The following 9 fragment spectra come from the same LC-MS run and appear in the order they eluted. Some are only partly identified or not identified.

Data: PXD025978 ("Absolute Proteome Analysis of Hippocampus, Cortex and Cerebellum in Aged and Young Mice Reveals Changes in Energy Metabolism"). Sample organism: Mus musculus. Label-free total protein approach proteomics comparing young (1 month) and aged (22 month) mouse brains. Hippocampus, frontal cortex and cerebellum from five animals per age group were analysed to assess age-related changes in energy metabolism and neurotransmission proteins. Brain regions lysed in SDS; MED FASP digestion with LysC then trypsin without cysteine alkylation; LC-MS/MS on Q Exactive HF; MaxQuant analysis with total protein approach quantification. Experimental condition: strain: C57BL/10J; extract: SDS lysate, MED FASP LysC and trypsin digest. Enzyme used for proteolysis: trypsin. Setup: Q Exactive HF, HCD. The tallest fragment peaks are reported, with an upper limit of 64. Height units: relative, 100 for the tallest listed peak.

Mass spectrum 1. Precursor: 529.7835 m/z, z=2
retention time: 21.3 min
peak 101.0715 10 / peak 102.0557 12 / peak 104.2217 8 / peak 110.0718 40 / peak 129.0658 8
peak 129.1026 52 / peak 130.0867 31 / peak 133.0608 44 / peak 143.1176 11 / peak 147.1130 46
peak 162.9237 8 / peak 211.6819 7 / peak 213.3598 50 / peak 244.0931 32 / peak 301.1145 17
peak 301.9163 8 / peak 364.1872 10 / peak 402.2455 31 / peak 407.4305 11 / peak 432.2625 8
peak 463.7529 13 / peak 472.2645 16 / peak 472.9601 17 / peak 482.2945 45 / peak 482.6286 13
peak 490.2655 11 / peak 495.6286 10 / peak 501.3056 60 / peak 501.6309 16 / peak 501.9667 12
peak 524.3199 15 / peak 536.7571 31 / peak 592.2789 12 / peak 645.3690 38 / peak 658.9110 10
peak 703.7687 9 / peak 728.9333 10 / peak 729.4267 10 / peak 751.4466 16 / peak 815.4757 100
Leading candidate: DQGINVREK
Reliability: good
Chemical formula: C43H75N15O16 | Error: +0.8 ppm | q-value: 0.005 | Taxon: Mus musculus
Ion assignments:
m/z 147.1130: y(1)
m/z 645.3690: y(5)
m/z 815.4757: y(7)
m/z 244.0931: b(2)
m/z 301.1145: b(3)
m/z 129.1026: y(1)-H2O
m/z 130.0867: y(1)-NH3
m/z 463.7529: y(8)-NH3^2
m/z 101.0715: Imm-Q
m/z 102.0557: Imm-E

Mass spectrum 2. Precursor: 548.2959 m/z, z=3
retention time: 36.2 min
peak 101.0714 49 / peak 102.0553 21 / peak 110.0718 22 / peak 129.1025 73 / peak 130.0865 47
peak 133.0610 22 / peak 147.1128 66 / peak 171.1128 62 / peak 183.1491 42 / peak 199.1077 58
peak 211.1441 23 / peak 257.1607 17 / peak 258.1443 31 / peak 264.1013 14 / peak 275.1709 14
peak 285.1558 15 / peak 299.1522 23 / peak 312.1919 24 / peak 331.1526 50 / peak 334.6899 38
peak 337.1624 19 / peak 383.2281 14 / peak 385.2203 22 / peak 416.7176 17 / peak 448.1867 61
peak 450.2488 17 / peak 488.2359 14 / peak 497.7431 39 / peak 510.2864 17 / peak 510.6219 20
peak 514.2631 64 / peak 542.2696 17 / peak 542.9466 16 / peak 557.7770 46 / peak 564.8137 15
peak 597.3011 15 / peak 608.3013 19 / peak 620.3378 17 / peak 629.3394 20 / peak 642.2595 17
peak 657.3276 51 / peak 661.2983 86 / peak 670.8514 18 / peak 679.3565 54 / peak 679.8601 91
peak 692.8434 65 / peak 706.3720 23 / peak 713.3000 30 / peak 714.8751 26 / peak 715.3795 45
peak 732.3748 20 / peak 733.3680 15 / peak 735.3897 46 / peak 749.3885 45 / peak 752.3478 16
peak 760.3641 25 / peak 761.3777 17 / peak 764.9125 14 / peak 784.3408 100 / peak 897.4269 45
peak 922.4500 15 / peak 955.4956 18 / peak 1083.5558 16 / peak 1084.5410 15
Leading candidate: unknown

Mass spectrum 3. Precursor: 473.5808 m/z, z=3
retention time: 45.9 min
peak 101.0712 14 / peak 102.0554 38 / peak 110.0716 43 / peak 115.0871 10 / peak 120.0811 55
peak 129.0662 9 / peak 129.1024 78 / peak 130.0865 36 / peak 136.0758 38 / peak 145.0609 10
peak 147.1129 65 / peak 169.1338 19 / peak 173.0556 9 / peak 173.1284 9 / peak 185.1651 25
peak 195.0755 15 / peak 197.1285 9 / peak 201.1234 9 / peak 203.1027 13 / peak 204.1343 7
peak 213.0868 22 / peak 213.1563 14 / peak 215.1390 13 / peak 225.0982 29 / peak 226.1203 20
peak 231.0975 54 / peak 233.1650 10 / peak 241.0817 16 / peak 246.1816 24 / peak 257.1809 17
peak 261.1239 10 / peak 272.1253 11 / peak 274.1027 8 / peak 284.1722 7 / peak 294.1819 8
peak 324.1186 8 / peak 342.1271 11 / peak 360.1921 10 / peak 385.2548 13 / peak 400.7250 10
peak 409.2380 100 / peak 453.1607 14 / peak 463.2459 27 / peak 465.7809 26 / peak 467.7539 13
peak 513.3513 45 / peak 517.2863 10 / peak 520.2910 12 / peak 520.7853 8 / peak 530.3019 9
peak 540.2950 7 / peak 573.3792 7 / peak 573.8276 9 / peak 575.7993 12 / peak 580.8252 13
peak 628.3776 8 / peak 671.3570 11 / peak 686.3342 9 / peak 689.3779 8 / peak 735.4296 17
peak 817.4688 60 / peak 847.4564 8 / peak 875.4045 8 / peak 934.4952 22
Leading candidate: EETEIPARAFQK
Reliability: good
Chemical formula: C62H99N17O21 | Error: +0.3 ppm | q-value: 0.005 | Taxon: Mus musculus
Ion assignments:
m/z 147.1129: y(1)
m/z 817.4688: y(7)
m/z 409.2380: y(7)^2
m/z 465.7809: y(8)^2
m/z 530.3019: y(9)^2
m/z 580.8252: y(10)^2
m/z 129.1024: y(1)-H2O
m/z 130.0865: y(1)-NH3
m/z 400.7250: y(7)-NH3^2
m/z 241.0817: b(2)-H2O
m/z 342.1271: b(3)-H2O
m/z 102.0554: a(1)
m/z 231.0975: a(2)
m/z 101.0712: Imm-Q
m/z 120.0811: Imm-F

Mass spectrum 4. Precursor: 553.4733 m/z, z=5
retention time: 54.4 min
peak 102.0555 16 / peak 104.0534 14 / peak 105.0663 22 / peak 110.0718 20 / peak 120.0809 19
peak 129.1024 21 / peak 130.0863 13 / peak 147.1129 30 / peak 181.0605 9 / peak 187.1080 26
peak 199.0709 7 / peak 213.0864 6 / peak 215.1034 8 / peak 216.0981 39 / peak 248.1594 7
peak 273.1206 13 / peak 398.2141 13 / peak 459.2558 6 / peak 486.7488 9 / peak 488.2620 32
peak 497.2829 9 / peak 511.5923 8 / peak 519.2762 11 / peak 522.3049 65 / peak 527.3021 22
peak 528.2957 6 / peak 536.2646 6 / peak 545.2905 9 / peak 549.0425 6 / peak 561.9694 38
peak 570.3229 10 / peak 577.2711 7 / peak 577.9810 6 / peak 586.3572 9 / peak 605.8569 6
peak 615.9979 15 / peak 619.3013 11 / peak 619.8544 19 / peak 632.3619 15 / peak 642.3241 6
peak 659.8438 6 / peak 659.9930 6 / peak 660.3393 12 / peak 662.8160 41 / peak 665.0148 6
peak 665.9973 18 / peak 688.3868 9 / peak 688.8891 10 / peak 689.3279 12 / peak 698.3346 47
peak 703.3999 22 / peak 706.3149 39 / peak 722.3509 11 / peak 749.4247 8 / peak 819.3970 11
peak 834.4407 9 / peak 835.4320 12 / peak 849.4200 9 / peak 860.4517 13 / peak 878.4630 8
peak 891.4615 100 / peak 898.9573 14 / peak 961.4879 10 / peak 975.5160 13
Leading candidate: SEGHRFPRTIHMTFVPDEEVGGHK
Reliability: good
Chemical formula: C121H183N37O36S | Error: -1.7 ppm | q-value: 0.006 | Taxon: Mus musculus
Ion assignments:
m/z 147.1129: y(1)
m/z 398.2141: y(4)
m/z 497.2829: y(5)
m/z 659.8438: b(11)^2
m/z 849.4200: b(14)^2
m/z 898.9573: b(15)^2
m/z 129.1024: y(1)-H2O
m/z 130.0863: y(1)-NH3
m/z 199.0709: b(2)-H2O
m/z 102.0555: Imm-E
m/z 104.0534: Imm-M
m/z 110.0718: Imm-H
m/z 120.0809: Imm-F
Likely also present: SQGMALSLGDK (2+), giving b(2) 216.0981, b(3) 273.1206, y(5) 519.2762, y(6) 632.3619, y(7) 703.3999, y(8) 834.4407, y(9) 891.4615

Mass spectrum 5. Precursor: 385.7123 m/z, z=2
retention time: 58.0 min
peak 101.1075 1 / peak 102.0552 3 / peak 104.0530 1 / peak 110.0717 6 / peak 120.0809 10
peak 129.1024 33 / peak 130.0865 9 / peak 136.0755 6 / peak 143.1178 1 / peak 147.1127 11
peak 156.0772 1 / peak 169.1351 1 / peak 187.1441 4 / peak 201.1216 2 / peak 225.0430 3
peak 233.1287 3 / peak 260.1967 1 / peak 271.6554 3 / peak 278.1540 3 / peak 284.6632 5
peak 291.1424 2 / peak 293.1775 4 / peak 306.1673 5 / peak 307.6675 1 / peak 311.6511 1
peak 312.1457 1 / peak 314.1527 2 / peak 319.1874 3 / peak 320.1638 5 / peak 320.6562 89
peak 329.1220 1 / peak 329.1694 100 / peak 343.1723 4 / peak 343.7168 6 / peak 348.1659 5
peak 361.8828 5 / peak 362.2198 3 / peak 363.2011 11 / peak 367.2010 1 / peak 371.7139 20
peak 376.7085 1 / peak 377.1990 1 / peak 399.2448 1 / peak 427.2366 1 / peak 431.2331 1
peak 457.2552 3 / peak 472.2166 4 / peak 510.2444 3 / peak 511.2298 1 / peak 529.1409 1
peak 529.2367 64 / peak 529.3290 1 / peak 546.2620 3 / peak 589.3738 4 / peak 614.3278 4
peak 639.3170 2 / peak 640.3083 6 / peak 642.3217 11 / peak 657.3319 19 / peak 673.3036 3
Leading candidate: no confident match

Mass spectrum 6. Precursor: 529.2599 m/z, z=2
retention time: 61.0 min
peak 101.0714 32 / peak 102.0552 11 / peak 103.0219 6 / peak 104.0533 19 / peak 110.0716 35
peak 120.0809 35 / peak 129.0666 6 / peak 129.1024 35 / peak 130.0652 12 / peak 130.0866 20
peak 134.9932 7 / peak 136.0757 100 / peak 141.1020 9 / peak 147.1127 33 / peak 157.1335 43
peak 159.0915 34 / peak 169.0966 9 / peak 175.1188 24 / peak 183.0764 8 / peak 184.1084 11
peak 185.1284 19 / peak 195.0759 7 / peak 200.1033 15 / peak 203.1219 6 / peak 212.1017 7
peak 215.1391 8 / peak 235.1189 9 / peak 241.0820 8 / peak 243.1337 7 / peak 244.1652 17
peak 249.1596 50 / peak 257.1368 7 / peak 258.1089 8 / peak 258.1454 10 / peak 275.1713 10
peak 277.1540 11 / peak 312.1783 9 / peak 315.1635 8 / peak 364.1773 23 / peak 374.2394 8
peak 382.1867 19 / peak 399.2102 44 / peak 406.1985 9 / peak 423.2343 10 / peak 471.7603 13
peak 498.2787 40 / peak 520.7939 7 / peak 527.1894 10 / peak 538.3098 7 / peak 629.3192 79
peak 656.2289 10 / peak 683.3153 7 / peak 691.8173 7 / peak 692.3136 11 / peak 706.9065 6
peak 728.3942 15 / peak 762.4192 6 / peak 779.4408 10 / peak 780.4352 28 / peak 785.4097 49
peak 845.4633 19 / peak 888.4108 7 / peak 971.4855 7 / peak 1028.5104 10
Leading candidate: unassigned

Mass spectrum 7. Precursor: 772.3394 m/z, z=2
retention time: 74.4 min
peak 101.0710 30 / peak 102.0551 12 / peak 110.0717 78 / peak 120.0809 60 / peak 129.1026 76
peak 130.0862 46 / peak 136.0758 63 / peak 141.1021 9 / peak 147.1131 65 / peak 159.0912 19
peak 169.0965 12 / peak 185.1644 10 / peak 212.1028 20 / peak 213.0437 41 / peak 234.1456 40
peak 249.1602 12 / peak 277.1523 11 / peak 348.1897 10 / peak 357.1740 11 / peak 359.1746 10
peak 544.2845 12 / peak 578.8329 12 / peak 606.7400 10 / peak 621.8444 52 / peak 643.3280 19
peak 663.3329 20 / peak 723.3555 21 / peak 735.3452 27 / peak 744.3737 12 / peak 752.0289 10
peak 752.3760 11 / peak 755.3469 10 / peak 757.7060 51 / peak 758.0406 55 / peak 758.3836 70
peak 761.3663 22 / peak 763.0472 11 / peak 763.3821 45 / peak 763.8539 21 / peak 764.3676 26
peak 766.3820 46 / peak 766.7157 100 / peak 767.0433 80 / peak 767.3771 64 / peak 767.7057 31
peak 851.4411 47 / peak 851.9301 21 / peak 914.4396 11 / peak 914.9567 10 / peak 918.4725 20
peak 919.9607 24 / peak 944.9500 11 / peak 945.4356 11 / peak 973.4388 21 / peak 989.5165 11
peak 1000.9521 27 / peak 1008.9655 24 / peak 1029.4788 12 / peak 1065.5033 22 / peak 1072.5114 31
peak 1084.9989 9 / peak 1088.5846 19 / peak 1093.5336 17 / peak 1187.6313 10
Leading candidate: no reliable match

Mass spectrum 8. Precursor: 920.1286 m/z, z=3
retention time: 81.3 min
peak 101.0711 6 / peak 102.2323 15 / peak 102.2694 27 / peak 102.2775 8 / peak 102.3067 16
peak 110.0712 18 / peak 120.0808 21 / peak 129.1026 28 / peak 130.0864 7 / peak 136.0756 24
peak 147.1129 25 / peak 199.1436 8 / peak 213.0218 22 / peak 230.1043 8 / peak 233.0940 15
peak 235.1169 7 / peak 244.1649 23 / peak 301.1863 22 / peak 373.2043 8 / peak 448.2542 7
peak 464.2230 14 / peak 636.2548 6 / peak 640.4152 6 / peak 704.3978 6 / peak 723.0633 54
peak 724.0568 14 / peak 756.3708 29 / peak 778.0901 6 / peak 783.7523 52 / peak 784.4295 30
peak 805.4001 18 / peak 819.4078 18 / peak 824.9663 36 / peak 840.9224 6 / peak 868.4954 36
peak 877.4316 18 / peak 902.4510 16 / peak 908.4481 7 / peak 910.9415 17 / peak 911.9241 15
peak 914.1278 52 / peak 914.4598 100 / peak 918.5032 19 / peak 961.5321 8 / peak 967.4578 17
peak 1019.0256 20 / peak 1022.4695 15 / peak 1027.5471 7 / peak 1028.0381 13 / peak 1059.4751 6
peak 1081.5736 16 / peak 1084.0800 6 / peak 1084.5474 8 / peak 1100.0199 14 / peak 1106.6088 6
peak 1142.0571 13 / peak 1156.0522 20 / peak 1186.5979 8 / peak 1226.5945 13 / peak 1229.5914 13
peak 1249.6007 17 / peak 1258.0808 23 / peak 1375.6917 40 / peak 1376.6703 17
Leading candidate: EMSEDLPYEVRRAQEINHLFGPK
Reliability: good
Chemical formula: C121H188N34O38S | Error: +3.4 ppm | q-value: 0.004 | Taxon: Mus musculus
Ion assignments:
m/z 147.1129: y(1)
m/z 244.1649: y(2)
m/z 301.1863: y(3)
m/z 448.2542: y(4)
m/z 1027.5471: y(17)^2
m/z 1084.0800: y(18)^2
m/z 1156.0522: b(19)^2
m/z 1229.5914: b(20)^2
m/z 129.1026: y(1)-H2O
m/z 130.0864: y(1)-NH3
m/z 1019.0256: y(17)-NH3^2
m/z 1022.4695: b(17)-NH3^2
m/z 233.0940: a(2)
m/z 914.1278: precursor-H2O^3
m/z 101.0711: Imm-Q
m/z 110.0712: Imm-H
m/z 120.0808: Imm-F
m/z 136.0756: Imm-Y
m/z 914.4598: precursor-H2O^3 isotope

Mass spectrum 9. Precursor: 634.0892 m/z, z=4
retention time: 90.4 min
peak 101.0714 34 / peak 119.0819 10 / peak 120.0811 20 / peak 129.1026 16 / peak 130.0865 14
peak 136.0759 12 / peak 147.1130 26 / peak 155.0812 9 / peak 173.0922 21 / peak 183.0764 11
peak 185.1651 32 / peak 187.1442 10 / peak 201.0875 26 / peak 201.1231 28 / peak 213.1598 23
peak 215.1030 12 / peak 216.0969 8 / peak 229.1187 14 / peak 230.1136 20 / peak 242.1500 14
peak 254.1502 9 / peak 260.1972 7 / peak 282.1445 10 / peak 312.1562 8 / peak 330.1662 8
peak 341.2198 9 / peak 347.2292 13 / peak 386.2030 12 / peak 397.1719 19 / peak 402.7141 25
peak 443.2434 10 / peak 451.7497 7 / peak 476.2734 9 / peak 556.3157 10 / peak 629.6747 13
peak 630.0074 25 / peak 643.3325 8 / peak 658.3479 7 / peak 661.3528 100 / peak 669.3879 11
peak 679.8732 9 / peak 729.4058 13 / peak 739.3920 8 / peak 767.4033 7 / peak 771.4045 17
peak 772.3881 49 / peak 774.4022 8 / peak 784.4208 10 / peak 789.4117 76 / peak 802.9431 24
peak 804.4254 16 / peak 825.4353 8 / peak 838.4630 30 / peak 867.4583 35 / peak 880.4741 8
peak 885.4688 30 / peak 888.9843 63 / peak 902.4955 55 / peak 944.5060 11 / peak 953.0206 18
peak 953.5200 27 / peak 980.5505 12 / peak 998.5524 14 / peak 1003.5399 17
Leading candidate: EAVDLTQTAFVVIARDTRPSSEK
Reliability: good
Chemical formula: C109H181N31O38 | Error: +3.7 ppm | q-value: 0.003 | Taxon: Mus musculus
Ion assignments:
m/z 147.1130: y(1)
m/z 804.4254: y(7)
m/z 402.7141: y(7)^2
m/z 679.8732: y(12)^2
m/z 729.4058: y(13)^2
m/z 802.9431: y(14)^2
m/z 838.4630: y(15)^2
m/z 888.9843: y(16)^2
m/z 953.0206: y(17)^2
m/z 1003.5399: y(18)^2
m/z 201.0875: b(2)
m/z 129.1026: y(1)-H2O
m/z 130.0865: y(1)-NH3
m/z 880.4741: y(16)-NH3^2
m/z 944.5060: y(17)-NH3^2
m/z 183.0764: b(2)-H2O
m/z 282.1445: b(3)-H2O
m/z 397.1719: b(4)-H2O
m/z 173.0922: a(2)
m/z 312.1562: internal DLT-H2O
m/z 330.1662: internal DLT
m/z 101.0714: Imm-Q
m/z 120.0811: Imm-F
m/z 953.5200: y(17)^2 isotope
Likely also present: VLQSQLDTLLQGQESIK (3+), giving b(2) 213.1598, y(2) 260.1972, b(3) 341.2198, y(3) 347.2292, y(4) 476.2734, y(6) 661.3528, b(7) 784.4208, y(7) 789.4117, b(8) 885.4688, y(8) 902.4955, b(9) 998.5524